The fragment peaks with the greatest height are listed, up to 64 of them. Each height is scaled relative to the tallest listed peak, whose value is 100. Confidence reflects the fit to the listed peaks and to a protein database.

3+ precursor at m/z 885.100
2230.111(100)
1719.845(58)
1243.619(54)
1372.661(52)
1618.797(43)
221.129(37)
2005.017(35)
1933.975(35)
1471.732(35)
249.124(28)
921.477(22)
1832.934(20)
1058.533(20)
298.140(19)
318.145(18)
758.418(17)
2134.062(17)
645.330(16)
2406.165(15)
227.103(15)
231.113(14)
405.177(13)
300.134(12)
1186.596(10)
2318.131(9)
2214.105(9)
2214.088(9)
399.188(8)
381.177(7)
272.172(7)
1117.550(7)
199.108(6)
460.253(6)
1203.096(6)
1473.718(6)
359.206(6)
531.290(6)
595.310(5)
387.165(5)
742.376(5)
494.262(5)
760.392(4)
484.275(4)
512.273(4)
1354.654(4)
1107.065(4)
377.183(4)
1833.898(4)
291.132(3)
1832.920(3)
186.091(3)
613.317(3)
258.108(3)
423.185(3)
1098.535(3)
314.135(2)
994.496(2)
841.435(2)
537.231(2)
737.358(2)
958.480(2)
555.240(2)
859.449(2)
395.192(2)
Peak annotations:
| m/z | ion |
|---|---|
| 199.11 | int. PE-CO |
| 221.13 | a2 |
| 227.10 | int. PE |
| 231.11 | b2-H2O |
| 249.12 | b2 |
| 258.11 | int. EGA |
| 272.17 | y2 |
| 298.14 | int. PEA |
| 314.14 | int. SPE |
| 318.15 | b3-H2O |
| 359.21 | y3 |
| 395.19 | a4 |
| 399.19 | int. PEAT |
| 405.18 | b4-H2O |
| 423.19 | b4 |
| 460.25 | y4 |
| 512.27 | int. PEATL |
| 531.29 | y5 |
| 613.32 | int. PEATLT |
| 645.33 | y6 |
| 758.42 | y7 |
| 921.48 | y8 |
| 958.48 | y18-H2O 2+ |
| 994.50 | y19-NH3 2+ |
| 1058.53 | y9 |
| 1098.54 | y10-NH3 |
| 1107.07 | y21-H2O 2+ |
| 1186.60 | y11 |
| 1203.10 | y23 2+ |
| 1243.62 | y12 |
| 1354.65 | y13-H2O |
| 1372.66 | y13 |
| 1471.73 | y14 |
| 1618.80 | y15 |
| 1719.85 | y16 |
| 1832.93 | y17 |
| 1933.98 | y18 |
| 2005.02 | y19 |
| 2134.06 | y20 |
| 2214.09 | y21-NH3 |
| 2318.13 | y22 |
Proposed peptides:
1) FTSSPEATLTFVEGAGHYLNATSPR (prob. 99%)
Mods: none; Share of listed intensity explained: 76%; Backbone bonds with an ion: 21 of 24; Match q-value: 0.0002; Protein match: AB hydrolase-1 domain-containing protein (BJF96_g9325, A0AA45AHP5); Position in protein: 259-283; Precursor neutral mass: 2652.278 Da; Cleavage: one end was not made by the enzyme

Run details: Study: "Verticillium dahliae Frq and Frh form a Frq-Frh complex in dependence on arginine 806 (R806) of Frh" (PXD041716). Sample organism: Verticillium dahliae JR2. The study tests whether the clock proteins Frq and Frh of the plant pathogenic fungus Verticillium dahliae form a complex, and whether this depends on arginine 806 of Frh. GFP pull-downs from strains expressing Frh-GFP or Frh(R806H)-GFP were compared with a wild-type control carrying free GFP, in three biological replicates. The sample: strain: JR2; material: mycelium; medium: simulated xylem medium; time: 2 days; extract: GFP pull-down eluate. The digest was prepared with trypsin. The mass spectrometer used for acquisition was Q Exactive HF. Multiply charged fragments may be listed at their singly charged m/z, since the data were charge-deconvoluted.